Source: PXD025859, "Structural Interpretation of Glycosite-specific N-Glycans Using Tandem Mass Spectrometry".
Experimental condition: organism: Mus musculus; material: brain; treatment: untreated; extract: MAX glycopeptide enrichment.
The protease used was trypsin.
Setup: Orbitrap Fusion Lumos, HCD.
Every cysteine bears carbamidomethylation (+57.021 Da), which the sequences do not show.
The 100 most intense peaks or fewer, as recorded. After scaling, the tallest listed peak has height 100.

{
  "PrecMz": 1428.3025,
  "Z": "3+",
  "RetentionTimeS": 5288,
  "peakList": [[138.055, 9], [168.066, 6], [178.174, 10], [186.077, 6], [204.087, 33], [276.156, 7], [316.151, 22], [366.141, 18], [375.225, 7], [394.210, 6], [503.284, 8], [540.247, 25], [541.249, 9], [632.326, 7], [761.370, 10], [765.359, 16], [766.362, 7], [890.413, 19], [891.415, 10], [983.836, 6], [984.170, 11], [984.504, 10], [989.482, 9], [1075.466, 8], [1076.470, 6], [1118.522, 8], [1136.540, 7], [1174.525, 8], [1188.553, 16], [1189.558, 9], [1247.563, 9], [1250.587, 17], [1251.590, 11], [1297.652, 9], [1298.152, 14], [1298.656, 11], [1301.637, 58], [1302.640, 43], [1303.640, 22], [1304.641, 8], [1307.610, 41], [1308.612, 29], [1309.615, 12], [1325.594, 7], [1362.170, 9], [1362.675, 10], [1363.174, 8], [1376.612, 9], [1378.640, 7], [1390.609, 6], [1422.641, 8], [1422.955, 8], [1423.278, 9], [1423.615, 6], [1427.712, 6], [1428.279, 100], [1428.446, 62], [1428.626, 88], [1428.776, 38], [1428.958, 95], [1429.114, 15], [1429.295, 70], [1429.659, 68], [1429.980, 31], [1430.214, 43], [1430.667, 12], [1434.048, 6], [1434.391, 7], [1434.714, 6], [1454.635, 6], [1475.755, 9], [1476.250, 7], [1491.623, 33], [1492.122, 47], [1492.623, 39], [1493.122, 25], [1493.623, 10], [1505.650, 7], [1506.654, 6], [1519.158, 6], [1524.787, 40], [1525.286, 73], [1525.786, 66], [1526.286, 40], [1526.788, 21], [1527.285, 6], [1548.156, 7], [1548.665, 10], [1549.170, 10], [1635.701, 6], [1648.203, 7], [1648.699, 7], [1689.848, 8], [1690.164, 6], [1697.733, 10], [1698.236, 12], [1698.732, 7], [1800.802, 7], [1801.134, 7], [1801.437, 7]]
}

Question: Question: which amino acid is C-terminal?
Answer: K, that is, lysine.

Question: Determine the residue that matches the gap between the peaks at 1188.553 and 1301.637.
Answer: The gap equals 113.084 and corresponds to leucine or isoleucine (L/I), which has a residue mass of 113.084.

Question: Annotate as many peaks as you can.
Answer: 276.156: y2 | 375.225: y3 | 503.284: y4 | 632.326: y5 | 761.370: y6 | 890.413: y7 | 891.415: y7 iso1 | 989.482: y8 | 1075.466: b10 | 1076.470: b10 iso1 | 1118.522: y9 | 1188.553: b11 | 1189.558: b11 iso1 | 1247.563: y10 | 1301.637: b12 | 1302.640: b12 iso1 | 1303.640: b12 iso2 | 1304.641: b12 iso3 | 1376.612: y11 | 1491.623: y24 2+ | 1492.122: y24 2+ iso1 | 1492.623: y24 2+ iso2 | 1493.122: y24 2+ iso3 | 1505.650: y12 | 1506.654: y12 iso1 | 1548.156: y25 2+ | 1548.665: y25 2+ iso1 | 1549.170: y25 2+ iso2

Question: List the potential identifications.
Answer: RGMQAMDGEVLLPALYEEEEEEEEEEEEVEEEQVEK
Match probability: 99%
Alternative assignments: none

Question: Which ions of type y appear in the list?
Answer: y2, y3, y4, y5, y6, y7, y8, y9, y10, y11, y12, y24 and y25.